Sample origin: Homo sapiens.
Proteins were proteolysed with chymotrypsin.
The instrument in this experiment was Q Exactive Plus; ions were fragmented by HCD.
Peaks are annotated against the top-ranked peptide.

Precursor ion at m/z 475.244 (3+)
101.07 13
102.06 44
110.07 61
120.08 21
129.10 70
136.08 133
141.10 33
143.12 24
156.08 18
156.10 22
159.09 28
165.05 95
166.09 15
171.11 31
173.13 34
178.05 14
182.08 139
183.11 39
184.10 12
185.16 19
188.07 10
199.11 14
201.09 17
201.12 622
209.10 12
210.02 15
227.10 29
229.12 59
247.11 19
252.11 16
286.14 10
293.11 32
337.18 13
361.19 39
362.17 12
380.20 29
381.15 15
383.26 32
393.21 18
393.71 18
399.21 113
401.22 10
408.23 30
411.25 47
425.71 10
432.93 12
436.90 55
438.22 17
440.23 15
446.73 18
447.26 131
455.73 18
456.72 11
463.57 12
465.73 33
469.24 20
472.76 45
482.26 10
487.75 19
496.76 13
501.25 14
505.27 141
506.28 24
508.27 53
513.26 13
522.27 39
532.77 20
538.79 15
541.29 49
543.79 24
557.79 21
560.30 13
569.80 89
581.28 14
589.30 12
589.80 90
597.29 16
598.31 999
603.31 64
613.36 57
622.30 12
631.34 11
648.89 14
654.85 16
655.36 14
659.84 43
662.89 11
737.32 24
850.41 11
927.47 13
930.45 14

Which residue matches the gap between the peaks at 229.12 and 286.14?
Taking the difference yields 57.02, in agreement with glycine (G), residue mass 57.02.

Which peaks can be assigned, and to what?
408.23: y6²⁺, 472.76: y7²⁺ +E, 541.29: y8²⁺ +H, 569.80: y9²⁺ +G, 380.20: y9³⁺, 598.31: y10²⁺ +G, 399.21: y10³⁺, 654.85: y11²⁺ +L, 436.90: y11³⁺, 229.12: b2 +DL, 286.14: b3 +G, 737.32: b7, 927.47: y7-NH3, 532.77: y8-NH3²⁺, 589.30: y10-H2O²⁺, 589.80: y10-NH3²⁺, 201.12: a2, 469.24: parent-H2O³⁺, 143.12: LG-CO internal, 171.11: LG internal, 252.11: GGH internal, 381.15: GGHE internal, 101.07: imm. Q, 102.06: imm. E, 110.07: imm. H, 159.09: imm. W

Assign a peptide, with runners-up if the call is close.
DLGGHEQARRVW
Estimated confidence: near certain